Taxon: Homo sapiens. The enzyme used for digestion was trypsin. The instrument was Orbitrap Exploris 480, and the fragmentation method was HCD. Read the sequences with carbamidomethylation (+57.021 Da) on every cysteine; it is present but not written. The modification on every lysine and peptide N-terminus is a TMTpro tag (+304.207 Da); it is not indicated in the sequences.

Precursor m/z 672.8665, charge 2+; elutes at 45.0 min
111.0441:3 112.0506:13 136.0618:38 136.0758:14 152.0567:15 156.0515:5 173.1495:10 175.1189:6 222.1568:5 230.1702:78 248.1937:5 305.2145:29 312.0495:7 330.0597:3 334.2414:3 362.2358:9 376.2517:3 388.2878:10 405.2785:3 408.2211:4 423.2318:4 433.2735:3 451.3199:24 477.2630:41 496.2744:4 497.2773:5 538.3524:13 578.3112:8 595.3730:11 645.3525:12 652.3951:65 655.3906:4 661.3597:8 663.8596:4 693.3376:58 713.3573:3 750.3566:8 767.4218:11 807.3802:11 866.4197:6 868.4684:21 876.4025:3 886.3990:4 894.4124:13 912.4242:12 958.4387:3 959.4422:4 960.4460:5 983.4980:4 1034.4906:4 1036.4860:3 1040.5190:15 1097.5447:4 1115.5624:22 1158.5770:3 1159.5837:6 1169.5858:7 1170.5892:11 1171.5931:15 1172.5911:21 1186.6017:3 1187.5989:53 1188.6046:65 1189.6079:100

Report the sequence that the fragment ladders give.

The precursor ion at m/z 672.8665 carries charge 2+, so its neutral mass is 1343.718 Da.

y ions, from the C-terminus, starting at water plus a proton (19.018):
y1 451.3199: +432.3021 = K(+304.21)
y2 538.3524: +87.0325 = S
y3 595.3730: +57.0206 = G
y4 652.3951: +57.0221 = G
y5 767.4218: +115.0267 = D
y6 868.4684: +101.0466 = T
y7 983.4980: +115.0296 = D
Last y -> MH+ (whole peptide): 361.23 = G with the terminal +304.21

b series, N-terminal end first, starting from the mass of a proton (1.007):
b1 362.2358: +361.2285 = G with the terminal +304.21
b2 477.2630: +115.0272 = D
b3 578.3112: +101.0482 = T
b4 693.3376: +115.0264 = D
b5 750.3566: +57.0190 = G
b6 807.3802: +57.0236 = G
b7 894.4124: +87.0322 = S
The gap from the last b ion to the whole peptide (MH+, less water) is 432.30, which corresponds to K(+304.21)

The sequence assigned to this spectrum is GDTDGGSK, and its computed mass is 1343.718 Da.

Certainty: confident, 99%
Peak annotations: 451.32 -> y1 +K, 538.35 -> y2 +S, 595.37 -> y3 +G, 652.40 -> y4 +G, 767.42 -> y5 +D, 868.47 -> y6 +T, 983.50 -> y7 +D, 362.24 -> b1 +G, 477.26 -> b2 +D, 578.31 -> b3 +T, 693.34 -> b4 +D, 750.36 -> b5 +G, 807.38 -> b6 +G, 894.41 -> b7 +S, 876.40 -> b7-H2O, 334.24 -> a1, 866.42 -> a7, 663.86 -> precursor-H2O²⁺, 305.21 -> whole tag